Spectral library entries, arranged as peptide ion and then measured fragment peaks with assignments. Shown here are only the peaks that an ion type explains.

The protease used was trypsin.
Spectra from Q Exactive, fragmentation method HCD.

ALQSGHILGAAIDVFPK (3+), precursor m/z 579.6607
- 101.071 (191) = imm(Q)
- 110.071 (562) = imm(H)
- 120.081 (1000) = imm(F)
- 129.102 (435) = y1-18
- 130.086 (177) = y1-17
- 147.112 (309) = y1
- 157.133 (788) = a2
- 185.128 (273) = b2
- 226.154 (103) = y2-18
- 244.165 (525) = y2
- 282.119 (164) = int SGH
- 284.196 (130) = int ILG
- 391.231 (133) = y3
- 490.299 (63) = y4
- 605.331 (114) = y5
- 768.409 (62) = y15-17^2+
- 917.499 (87) = y9
- 1030.578 (71) = y10
Certainty: high, 99%